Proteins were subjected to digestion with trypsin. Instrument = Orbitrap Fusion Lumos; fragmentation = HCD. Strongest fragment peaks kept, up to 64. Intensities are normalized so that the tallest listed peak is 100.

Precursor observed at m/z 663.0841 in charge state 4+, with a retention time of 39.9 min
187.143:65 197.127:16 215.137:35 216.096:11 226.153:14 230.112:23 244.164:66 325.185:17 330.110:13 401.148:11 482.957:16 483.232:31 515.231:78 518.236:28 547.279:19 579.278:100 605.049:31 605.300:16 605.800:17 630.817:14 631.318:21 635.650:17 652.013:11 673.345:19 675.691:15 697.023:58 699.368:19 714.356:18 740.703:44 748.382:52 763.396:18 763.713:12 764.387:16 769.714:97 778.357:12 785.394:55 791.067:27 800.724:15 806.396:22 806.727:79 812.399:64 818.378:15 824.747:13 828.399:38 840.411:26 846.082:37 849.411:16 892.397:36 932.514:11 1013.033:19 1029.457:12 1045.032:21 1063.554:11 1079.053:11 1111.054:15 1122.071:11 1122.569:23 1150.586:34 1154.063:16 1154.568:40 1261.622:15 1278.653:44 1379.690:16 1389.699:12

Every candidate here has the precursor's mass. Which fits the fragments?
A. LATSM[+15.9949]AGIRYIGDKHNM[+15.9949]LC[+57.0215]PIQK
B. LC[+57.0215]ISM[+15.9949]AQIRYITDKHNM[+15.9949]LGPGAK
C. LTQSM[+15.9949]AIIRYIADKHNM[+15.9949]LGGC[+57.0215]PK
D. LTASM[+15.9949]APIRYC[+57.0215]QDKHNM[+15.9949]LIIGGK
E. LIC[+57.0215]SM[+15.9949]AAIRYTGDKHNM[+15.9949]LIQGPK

Choose C, LTQSM[+15.9949]AIIRYIADKHNM[+15.9949]LGGC[+57.0215]PK.

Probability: 99%
Peak labels: 187.143 a2, 197.127 b2-H2O, 215.137 b2, 216.096 internal QS, 226.153 y2-H2O, 230.112 internal TQ, 244.164 y2, 325.185 b3-H2O, 483.232 y9-CH4SO++, 515.231 y9++, 518.236 y5, 547.279 y10-CH4SO++, 579.278 y10++, 631.318 y6, 714.356 y7-CH4SO, 740.703 y19+++, 769.714 y20+++, 778.357 y7, 812.399 y21+++, 828.399 y8-CH4SO, 846.082 y22+++, 892.397 y8, 1029.457 y9, 1122.071 y20-CH4SO++, 1122.569 y20-CH4SO++ 13C, 1154.063 y20++, 1154.568 y20++ 13C